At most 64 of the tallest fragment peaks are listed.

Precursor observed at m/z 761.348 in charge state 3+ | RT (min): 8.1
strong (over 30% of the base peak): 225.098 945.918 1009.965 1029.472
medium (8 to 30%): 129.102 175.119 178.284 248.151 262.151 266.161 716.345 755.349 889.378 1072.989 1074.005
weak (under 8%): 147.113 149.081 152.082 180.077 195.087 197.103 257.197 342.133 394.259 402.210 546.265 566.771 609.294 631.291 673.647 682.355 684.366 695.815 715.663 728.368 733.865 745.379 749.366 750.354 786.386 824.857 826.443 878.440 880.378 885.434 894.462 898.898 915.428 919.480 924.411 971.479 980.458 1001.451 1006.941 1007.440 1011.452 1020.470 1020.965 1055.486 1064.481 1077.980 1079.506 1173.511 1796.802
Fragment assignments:
y(1)	175.119
y(2)	262.151
y(10)	1173.511
y(17)^2+	924.411
y(19)^2+	1029.472
y(20)^2+	1072.989
y(20)^3+	715.663
b(2)	225.098
y(19)-18^2+	1020.470
y(19)-17^2+	1020.965
y(20)-17^2+	1064.481
b(9)-18	919.480
b(11)-18^2+	546.265
a(2)	197.103
parent-18^3+	755.349
SGTR internal	402.210
Putative peptide: HSPLTSGTRGDC[+57.0215]VQSHGQDSR [0.90]
Molecular formula: C89H144N34O35S
Theoretical neutral mass: 2281.0254 Da
Explained intensity: 33%
Source protein: Histone-lysine N-methyltransferase, H3 lysine-79 specific (Dot1l, H9LAN6)
Protein positions: 1065-1085
Species: Mus musculus
Observed mass: 2281.022 Da

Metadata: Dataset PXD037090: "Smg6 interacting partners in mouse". Species sampled: Mus musculus. The sample: material: chromatoid body from testis; genotype: control (Smg6 floxed, Ngn3-Cre negative); extract: DDX4 immunoprecipitation (chromatoid body isolation). Protein cleavage by trypsin. MS instrument: LTQ Orbitrap Elite | fragmentation: HCD.